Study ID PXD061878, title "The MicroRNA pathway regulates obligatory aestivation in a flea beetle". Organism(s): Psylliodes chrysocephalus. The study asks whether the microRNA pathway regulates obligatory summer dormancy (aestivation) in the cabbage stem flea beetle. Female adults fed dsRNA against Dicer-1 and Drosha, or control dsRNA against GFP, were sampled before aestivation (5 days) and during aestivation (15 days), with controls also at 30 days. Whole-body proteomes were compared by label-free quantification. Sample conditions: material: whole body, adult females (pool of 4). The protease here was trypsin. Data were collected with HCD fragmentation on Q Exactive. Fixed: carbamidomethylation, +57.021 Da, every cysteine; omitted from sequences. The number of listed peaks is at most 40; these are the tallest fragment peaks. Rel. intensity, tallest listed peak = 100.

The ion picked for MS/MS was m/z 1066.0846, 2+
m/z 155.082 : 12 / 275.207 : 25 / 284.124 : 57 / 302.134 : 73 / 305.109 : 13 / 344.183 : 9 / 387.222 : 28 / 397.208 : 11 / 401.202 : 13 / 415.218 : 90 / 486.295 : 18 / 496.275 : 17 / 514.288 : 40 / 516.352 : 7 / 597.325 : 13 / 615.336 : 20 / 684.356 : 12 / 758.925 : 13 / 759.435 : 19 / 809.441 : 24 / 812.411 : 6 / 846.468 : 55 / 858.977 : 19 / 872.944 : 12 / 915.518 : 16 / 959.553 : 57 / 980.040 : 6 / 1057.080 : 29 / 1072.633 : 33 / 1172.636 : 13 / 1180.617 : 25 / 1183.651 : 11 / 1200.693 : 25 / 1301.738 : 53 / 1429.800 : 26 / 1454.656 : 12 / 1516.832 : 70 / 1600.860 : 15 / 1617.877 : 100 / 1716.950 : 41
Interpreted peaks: [(275.207, "y2 +KK"), (516.352, "y4 +QI"), (759.435, "y6 +NE"), (846.468, "y7 +S"), (959.553, "y8 +L"), (1072.633, "y9 +I"), (1200.693, "y10 +Q"), (1301.738, "y11 +T"), (1429.800, "y12 +Q"), (1516.832, "y13 +S"), (758.925, "y13^2"), (1617.877, "y14 +T"), (809.441, "y14^2"), (1716.950, "y15 +V"), (858.977, "y15^2"), (915.518, "y16^2 +I"), (980.040, "y17^2 +E"), (302.134, "b3 +ATE"), (415.218, "b4 +I"), (514.288, "b5 +V"), (615.336, "b6 +T"), (1600.860, "y14-NH3"), (155.082, "b2-H2O"), (284.124, "b3-H2O"), (397.208, "b4-H2O"), (496.275, "b5-H2O"), (597.325, "b6-H2O"), (684.356, "b7-H2O"), (812.411, "b8-H2O"), (387.222, "a4"), (486.295, "a5"), (1057.080, "prec-H2O^2"), (344.183, "int. TEI")]
Putative IDs:
  ATEIVTSQTQILSNEQIKK, confident
Molecular formula: C91H159N25O33; Calculated monoisotopic mass: 2130.1532 Da; Precursor error: +0.7 ppm; Explained intensity: 91%